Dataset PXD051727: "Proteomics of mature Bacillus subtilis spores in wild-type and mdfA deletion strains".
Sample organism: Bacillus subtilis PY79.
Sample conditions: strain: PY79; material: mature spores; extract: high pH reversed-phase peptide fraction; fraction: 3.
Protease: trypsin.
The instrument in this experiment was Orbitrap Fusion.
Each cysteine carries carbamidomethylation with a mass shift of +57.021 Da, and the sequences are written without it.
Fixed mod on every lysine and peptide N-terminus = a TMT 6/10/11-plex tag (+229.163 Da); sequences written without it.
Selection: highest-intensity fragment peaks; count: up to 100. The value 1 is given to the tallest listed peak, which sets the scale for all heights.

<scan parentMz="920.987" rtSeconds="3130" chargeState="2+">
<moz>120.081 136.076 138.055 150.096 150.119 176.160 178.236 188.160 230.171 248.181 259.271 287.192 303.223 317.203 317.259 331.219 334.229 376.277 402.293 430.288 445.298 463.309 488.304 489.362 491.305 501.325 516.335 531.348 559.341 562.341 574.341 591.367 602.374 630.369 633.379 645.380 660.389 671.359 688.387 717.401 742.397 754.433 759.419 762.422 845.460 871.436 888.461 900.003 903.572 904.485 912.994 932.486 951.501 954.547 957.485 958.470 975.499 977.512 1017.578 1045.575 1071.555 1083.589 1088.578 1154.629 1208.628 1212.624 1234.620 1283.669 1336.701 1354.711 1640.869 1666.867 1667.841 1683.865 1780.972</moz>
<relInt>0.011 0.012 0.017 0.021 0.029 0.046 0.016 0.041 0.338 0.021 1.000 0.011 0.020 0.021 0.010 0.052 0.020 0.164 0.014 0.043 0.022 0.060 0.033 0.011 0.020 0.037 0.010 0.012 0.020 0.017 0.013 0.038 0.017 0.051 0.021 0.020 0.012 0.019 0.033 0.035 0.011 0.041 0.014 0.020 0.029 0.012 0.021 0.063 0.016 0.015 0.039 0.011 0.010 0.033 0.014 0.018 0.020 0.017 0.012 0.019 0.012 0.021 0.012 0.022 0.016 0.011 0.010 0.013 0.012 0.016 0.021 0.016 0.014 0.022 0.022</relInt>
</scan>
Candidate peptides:
1. TVAESFSQEAADK, probability 99%
Mods: only the fixed ones
Bond coverage: 12 of 12
Protein match: Triosephosphate isomerase (tpiA, P27876)
Location: 193-205
Neutral mass: 1839.959 Da
Residues whose order the peaks leave open: none
Explained peaks:
| m/z | ion |
|---|---|
| 120.081 | F immonium |
| 230.171 | intact tag |
| 303.223 | a1 |
| 331.219 | b1 |
| 376.277 | y1 |
| 402.293 | a2 |
| 430.288 | b2 |
| 491.305 | y2 |
| 501.325 | b3 |
| 562.341 | y3 |
| 602.374 | a4 |
| 630.369 | b4 |
| 633.379 | y4 |
| 717.401 | b5 |
| 762.422 | y5 |
| 951.501 | b7 |
| 977.512 | y7 |